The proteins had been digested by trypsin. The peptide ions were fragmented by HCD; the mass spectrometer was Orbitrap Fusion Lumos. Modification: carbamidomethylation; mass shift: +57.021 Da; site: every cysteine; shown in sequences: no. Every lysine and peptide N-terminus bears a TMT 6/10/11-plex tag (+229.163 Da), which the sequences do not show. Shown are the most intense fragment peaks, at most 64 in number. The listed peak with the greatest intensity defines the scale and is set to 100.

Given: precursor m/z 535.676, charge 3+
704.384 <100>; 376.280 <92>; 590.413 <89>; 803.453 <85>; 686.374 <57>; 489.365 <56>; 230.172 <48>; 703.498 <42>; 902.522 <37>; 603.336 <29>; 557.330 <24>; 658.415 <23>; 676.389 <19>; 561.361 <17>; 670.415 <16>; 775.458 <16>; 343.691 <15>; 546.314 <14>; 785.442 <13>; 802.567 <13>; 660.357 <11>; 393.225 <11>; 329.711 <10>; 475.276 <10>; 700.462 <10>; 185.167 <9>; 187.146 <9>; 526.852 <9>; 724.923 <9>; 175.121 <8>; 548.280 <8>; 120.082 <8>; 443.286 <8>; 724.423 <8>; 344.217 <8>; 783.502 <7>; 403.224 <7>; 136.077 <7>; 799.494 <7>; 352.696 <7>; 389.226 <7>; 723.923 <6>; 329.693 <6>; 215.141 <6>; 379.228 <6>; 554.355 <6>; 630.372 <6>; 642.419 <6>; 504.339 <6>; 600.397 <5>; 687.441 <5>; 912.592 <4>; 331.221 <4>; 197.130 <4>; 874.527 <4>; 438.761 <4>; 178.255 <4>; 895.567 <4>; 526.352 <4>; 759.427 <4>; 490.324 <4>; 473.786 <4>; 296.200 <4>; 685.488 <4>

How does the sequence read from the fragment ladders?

Converting the precursor at m/z 535.676 (3+) to neutral mass gives 1604.006 Da.

y ions, from the C-terminus, starting at water plus a proton (19.018):
y1 376.280: +357.262 = K(+229.16)
y2 489.365: +113.085 = L/I
y3 590.413: +101.048 = T
y4 703.498: +113.085 = L/I
y5 802.567: +99.069 = V
End of the y ladder to MH+: 802.45 = a gap, not read here

With a proton (1.007) as the starting point, the b ladder from the N-terminus reads:
b1 331.221: +330.214 = T with the terminal +229.16
b3 475.276: +144.055 = a gap consistent with G + S
b4 546.314: +71.038 = A
b5 603.336: +57.022 = G
b6 704.384: +101.048 = T
b7 803.453: +99.069 = V
b8 902.522: +99.069 = V

Reading, N- to C-terminus: T{144.055}AGTVVLTLK (unresolved stretches are given as masses). Each L may be isoleucine.

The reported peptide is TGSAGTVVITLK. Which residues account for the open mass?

- GS: calculated 144.053, observed 144.055
The peptide's calculated mass is 1603.991 Da.

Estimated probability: 99%
Interpreted peaks: 376.280 is y1, 489.365 is y2, 590.413 is y3, 703.498 is y4, 802.567 is y5, 331.221 is b1, 475.276 is b3, 546.314 is b4, 603.336 is b5, 704.384 is b6, 803.453 is b7, 902.522 is b8, 685.488 is y4-H2O, 686.374 is b6-H2O, 785.442 is b7-H2O, 676.389 is a6, 775.458 is a7, 874.527 is a8, 187.146 is int(IT-CO), 197.130 is int(IT-H2O), 215.141 is int(IT), 230.172 is intact tag